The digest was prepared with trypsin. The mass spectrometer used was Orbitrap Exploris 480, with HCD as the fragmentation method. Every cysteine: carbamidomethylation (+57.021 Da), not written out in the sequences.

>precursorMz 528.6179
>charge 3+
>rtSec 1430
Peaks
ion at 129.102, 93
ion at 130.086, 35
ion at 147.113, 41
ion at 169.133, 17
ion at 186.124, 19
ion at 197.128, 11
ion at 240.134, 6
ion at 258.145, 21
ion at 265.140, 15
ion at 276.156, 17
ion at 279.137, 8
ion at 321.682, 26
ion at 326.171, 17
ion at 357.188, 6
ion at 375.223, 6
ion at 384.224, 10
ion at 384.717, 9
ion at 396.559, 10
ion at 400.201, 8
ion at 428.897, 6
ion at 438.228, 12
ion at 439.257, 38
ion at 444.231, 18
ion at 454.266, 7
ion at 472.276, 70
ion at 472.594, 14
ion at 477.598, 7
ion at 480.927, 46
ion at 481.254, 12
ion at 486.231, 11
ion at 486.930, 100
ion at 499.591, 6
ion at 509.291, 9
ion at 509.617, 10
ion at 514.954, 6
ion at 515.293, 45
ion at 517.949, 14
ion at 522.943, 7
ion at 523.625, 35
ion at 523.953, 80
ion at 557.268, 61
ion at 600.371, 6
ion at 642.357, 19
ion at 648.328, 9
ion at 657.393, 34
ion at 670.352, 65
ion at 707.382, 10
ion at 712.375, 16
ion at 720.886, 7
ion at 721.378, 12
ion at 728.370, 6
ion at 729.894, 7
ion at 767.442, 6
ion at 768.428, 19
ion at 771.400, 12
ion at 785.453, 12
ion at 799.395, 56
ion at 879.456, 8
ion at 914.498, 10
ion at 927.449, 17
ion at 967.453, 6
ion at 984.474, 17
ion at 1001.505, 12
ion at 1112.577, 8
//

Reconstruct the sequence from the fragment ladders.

Charge 3+ and m/z 528.6179 put the neutral mass of the precursor at 1582.832 Da.

From a start of water plus a proton (19.018), the y ions read from the C-terminal end:
y1 147.113: +128.095 = K
y2 276.156: +129.043 = E
y3 375.223: +99.067 = V
y4 472.276: +97.053 = P
y5 600.371: +128.095 = K
y6 657.393: +57.022 = G
y7 785.453: +128.060 = Q
y8 914.498: +129.045 = E
Going from the last y ion to the whole peptide (MH+): 669.34 = unidentified residues

From a start of one proton (1.007), the b ions read from the N-terminal end:
b 357.188: +356.181 = unidentified residues
b 486.231: +129.043 = E
b 557.268: +71.037 = A
b 670.352: +113.084 = L/I
b 799.395: +129.043 = E
b 927.449: +128.054 = Q
b 984.474: +57.025 = G
b 1112.577: +128.103 = K

From these steps alone: <356.181>EALEQGKPVEK. L = Leu or Ile.

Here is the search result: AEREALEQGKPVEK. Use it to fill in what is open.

- AER: calculated 356.181, observed 356.181
Total: 1582.831 Da calculated, 1582.832 Da from the precursor.

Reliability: confident
Annotation: y1-H2O 129.102; y1-NH3 130.086; y1 147.113; int. PV-CO 169.133; int. GK 186.124; int. PV 197.128; y2-H2O 258.145; y2 276.156; b5 2+ 279.137; int. PVE 326.171; b3 357.188; y3 375.223; y7-H2O 2+ 384.224; y7-NH3 2+ 384.717; b7 2+ 400.201; y4-H2O 454.266; y4 472.276; b4 486.231; parent-NH3 3+ 522.943; b5 557.268; y5 600.371; a6 642.357; y6 657.393; b6 670.352; y7-H2O 767.442; y7-NH3 768.428; a7 771.400; y7 785.453; b7 799.395; y8 914.498; b8 927.449; b9-NH3 967.453; b9 984.474; b10 1112.577